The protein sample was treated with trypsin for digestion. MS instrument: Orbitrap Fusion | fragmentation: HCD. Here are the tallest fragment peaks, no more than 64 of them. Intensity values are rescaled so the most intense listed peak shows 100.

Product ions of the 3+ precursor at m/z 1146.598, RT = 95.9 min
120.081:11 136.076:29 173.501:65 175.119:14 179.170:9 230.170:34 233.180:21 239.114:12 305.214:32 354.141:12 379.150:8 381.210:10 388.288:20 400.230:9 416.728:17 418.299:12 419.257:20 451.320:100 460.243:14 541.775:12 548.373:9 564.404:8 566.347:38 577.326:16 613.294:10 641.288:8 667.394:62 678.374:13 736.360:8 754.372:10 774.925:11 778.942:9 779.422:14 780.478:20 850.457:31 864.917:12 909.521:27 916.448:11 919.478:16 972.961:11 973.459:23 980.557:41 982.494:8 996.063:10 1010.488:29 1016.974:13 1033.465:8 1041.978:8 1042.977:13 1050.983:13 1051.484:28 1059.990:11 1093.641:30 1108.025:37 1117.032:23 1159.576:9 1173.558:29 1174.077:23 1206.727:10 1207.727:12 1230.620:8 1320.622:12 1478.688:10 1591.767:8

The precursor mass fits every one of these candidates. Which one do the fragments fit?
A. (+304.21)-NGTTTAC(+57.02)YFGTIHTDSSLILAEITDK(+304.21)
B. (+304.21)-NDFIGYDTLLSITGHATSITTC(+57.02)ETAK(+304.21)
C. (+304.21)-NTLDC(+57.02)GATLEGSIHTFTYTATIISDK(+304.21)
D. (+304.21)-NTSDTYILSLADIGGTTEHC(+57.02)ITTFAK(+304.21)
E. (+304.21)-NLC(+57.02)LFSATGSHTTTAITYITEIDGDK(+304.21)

Select A ((+304.21)-NGTTTAC(+57.02)YFGTIHTDSSLILAEITDK(+304.21)).

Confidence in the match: 99%
Annotated peaks:
* 451.320 = y1 +K(+304.21)
* 566.347 = y2 +D
* 667.394 = y3 +T
* 780.478 = y4 +I
* 909.521 = y5 +E
* 980.557 = y6 +A
* 1093.641 = y7 +L
* 1206.727 = y8 +I
* 419.257 = b1 +(+304.21)-N
* 577.326 = b3 +GT
* 678.374 = b4 +T
* 779.422 = b5 +T
* 850.457 = b6 +A
* 1010.488 = b7 +C(+57.02)
* 1173.558 = b8 +Y
* 1320.622 = b9 +F
* 1478.688 = b11 +GT
* 1591.767 = b12 +I
* 864.917 = b13 2+ +H
* 972.961 = b15 2+ +TD
* 1059.990 = b17 2+ +SS
* 1050.983 = b17-H2O 2+
* 1051.484 = b17-NH3 2+
* 1108.025 = b18-NH3 2+
* 982.494 = a7
* 239.114 = internal HT
* 354.141 = internal HTD
* 120.081 = immonium F
* 136.076 = immonium Y
* 305.214 = tag ion
* 973.459 = b15 2+ M+1
* 1207.727 = y8 M+1